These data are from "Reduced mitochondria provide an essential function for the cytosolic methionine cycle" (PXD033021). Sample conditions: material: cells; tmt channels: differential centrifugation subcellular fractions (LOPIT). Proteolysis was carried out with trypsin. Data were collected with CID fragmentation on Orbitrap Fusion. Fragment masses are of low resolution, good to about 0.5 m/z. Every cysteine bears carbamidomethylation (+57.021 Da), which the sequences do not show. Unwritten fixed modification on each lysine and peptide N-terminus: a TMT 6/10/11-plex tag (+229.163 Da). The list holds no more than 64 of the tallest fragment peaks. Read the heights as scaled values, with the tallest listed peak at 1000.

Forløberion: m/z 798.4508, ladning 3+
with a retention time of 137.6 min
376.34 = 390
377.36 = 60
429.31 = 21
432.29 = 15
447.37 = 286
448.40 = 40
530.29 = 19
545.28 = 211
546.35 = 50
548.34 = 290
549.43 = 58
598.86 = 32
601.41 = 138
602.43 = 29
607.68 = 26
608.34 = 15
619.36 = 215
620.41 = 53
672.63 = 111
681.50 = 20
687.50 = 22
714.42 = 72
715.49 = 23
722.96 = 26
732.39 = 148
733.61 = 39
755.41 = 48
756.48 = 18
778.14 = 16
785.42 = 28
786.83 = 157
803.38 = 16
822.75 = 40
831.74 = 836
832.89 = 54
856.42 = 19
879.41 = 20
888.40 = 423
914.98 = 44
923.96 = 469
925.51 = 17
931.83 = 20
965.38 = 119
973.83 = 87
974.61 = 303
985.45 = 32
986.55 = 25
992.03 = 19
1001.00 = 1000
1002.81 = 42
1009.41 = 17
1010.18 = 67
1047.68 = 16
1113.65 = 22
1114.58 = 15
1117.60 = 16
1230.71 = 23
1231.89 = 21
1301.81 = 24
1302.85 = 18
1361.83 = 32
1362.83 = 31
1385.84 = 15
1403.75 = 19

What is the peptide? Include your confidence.
DSIPITEQTFTQALATAK 99%

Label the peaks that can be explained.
{"y1": 376.34, "y2": 447.37, "y3": 548.34, "y4": 619.36, "y5": 732.39, "b3": 545.28, "b5": 755.41, "b7": 985.45, "b8": 1113.65, "b10": 1361.83, "b10^2+": 681.50, "b13^2+": 831.74, "b14^2+": 888.40, "b15^2+": 923.96, "b16^2+": 973.83, "y2-H2O": 429.31, "y4-H2O": 601.41, "y5-H2O": 714.42, "y6-H2O": 785.42, "b9-H2O^2+": 598.86, "b10-H2O^2+": 672.63, "b11-H2O^2+": 722.96, "b12-H2O^2+": 786.83, "b17-H2O^2+": 1001.00, "b16-H2O^2+ or b16-NH3^2+": 965.38, "y1 M+1": 377.36, "y2 M+1": 448.40, "b3 M+1": 546.35, "y3 M+1": 549.43, "y4 M+1": 620.41, "b5 M+1": 756.48, "b7 M+1": 986.55, "b8 M+1": 1114.58, "b10 M+1": 1362.83}